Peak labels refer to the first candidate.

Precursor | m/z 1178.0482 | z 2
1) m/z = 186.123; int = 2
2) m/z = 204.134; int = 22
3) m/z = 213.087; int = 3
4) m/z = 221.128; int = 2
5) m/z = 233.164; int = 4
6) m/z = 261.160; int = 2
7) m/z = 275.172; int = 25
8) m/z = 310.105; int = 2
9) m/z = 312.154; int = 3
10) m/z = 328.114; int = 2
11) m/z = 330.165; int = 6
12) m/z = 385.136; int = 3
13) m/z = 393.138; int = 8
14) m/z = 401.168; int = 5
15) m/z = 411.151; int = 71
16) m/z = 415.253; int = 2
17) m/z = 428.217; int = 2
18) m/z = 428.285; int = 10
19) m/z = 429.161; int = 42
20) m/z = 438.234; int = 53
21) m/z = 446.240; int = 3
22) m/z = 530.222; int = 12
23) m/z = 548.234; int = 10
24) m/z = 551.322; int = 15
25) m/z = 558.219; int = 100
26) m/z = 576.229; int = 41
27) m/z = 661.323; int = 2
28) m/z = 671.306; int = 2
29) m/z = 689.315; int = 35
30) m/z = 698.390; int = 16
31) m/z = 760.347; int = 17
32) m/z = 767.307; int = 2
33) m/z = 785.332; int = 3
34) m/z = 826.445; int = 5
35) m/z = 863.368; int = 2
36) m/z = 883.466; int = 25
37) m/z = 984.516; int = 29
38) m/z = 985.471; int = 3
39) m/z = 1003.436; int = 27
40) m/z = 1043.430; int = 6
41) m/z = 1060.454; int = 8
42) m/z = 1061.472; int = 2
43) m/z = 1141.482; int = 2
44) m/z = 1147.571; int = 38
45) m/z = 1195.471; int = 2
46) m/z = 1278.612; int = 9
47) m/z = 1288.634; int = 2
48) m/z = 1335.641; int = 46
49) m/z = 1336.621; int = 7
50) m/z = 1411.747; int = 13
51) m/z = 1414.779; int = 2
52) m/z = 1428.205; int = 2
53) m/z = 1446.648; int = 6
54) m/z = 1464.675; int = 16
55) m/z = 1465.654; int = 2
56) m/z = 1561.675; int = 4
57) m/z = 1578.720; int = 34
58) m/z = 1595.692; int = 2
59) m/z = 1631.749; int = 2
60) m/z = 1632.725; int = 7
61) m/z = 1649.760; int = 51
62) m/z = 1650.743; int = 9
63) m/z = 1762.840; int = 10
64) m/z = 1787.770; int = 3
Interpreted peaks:
* 204.134 = y2 +GK
* 275.172 = y3 +A
* 438.234 = y4 +Y
* 551.322 = y5 +I
* 698.390 = y6 +F
* 826.445 = y7 +Q
* 883.466 = y8 +G
* 984.516 = y9 +T
* 1147.571 = y10 +Y
* 1278.612 = y11 +M
* 1335.641 = y12 +G
* 1464.675 = y13 +E
* 1578.720 = y14 +N
* 1649.760 = y15 +A
* 1762.840 = y16 +I
* 186.123 = y2-H2O
* 1631.749 = y15-H2O
* 1632.725 = y15-NH3
* 328.114 = b3-NH3
* 429.161 = b4-NH3
* 576.229 = b5-NH3
* 689.315 = b6-NH3
* 760.347 = b7-NH3
* 1003.436 = b9-NH3
* 1060.454 = b10-NH3
* 1787.770 = b16-NH3
* 233.164 = internal-FI-CO
* 261.160 = internal-FI
* 428.217 = internal-IANE
* 446.240 = internal-FIAN
Ranked matches:
#1 QSETFIANEGMYTGQFIYAGK | almost certain
PTMs: none; Chemical formula: C106H155N25O34S; Monoisotopic mass: 2354.0889 Da; Matched intensity: 65%; Cleavages seen: 15 of 20; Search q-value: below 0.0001; From protein: 60S ribosomal protein L2 (SMACR_08848, A0A8S8ZX45); Protein positions: 72-92; Taxon: Sordaria macrospora; Neutral mass: 2354.082 Da

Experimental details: This one is from Sordaria macrospora. Sample details: strain: R19027 (wild type); genotype: wild type; genome: PRJNA391581; material: mycelium; time: 7 days; medium: BMM liquid medium; method: trypsin digestion, pH 8. Proteolysis was carried out with trypsin.